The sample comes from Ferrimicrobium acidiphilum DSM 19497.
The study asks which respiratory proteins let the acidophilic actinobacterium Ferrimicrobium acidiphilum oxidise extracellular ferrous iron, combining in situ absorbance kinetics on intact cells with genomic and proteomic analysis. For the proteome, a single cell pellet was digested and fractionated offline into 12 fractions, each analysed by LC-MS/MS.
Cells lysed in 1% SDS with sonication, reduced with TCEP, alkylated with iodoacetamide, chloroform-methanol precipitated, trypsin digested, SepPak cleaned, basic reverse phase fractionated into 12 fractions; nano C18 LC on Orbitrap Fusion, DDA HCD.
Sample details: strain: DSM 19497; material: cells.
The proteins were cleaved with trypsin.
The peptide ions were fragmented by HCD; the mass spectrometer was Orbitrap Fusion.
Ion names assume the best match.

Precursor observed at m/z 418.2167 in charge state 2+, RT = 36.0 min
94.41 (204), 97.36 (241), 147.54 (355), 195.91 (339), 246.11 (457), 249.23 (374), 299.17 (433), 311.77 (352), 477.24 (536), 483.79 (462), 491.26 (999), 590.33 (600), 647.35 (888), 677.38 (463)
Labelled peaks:
477.24: y4
590.33: y5 +I
647.35: y6 +G
246.11: b3 +STG
Proposed peptide: STGISSQR, 90%
Elemental formula: C32H58N12O14
Organism: Ferrimicrobium acidiphilum
Precursor neutral mass: 834.419 Da
Order not shown by the fragments: S1-T2, S5-R8